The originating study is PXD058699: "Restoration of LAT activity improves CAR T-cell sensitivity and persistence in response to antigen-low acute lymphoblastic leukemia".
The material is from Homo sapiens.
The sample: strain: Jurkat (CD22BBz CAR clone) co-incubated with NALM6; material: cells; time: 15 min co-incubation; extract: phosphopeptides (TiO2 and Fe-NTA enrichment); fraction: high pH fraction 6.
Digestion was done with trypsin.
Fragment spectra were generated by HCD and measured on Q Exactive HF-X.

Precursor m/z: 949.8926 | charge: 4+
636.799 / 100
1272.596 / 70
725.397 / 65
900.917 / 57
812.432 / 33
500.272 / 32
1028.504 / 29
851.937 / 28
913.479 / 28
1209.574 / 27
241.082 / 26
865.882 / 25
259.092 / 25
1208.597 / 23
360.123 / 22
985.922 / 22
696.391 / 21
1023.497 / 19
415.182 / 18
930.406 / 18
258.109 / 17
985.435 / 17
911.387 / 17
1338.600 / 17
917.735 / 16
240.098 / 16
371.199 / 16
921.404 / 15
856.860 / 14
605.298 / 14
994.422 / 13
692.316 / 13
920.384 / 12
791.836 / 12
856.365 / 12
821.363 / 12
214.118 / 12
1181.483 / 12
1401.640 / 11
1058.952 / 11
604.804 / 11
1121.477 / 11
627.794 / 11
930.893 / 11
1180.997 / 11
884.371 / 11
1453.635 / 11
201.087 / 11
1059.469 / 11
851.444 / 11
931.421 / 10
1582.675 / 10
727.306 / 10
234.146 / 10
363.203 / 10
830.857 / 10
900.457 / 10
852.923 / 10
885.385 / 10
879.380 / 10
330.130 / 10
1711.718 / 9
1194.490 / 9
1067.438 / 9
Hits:
* IKEEPVS[+79.9663]EEGEEDEEQEAEEEPM[+15.9949]DTSPSGLHSK - 99%
Modified residues: phosphorylation on S7 and oxidation on M23; Elemental formula: C151H235N38O72PS; Precursor error: +1.6 ppm; Explained intensity: 75%; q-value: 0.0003; Source protein: DNA-directed RNA polymerase III subunit RPC5 (POLR3E, Q9NVU0); Protein's organism: Homo sapiens; Residues the ladder does not order: I1-E4, P5-V6, S7-E9, G10-E12, D13-E14, A18-E20, P22-M23, P27-L30, S32-K33
Peak assignments: 234.146 = y2, 371.199 = y3, 725.397 = y7, 363.203 = y7(2+), 812.432 = y8, 913.479 = y9, 1028.504 = y10, 1272.596 = y12, 636.799 = y12(2+), 1401.640 = y13, 865.882 = y16(2+), 930.406 = y17(2+), 994.422 = y18(2+), 1058.952 = y19(2+), 1180.997 = y21(2+), 500.272 = b4, 696.391 = b6, 1121.477 = b9, 1208.597 = y12-CH4SO, 604.804 = y12-CH4SO(2+), 627.794 = y12-H2O(2+), 692.316 = y13-H2O(2+), 821.363 = y15-H2O(2+), 921.404 = y17-H2O(2+), 985.435 = y18-H2O(2+), 985.922 = y18-NH3(2+), 1023.497 = b9-H3PO4, 1209.574 = b11-H3PO4, 1338.600 = b12-H3PO4, 1453.635 = b13-H3PO4, 1582.675 = b14-H3PO4, 791.836 = b14-H3PO4(2+), 1711.718 = b15-H3PO4, 856.365 = b15-H3PO4(2+), 920.384 = b16-H3PO4(2+), 201.087 = int EA, 240.098 = int EQ-H2O, 241.082 = int EE-H2O, 258.109 = int EQ, 259.092 = int EE, 330.130 = int EAE, 360.123 = int PM[+15.9949]D, 856.860 = b15-H3PO4(2+)+i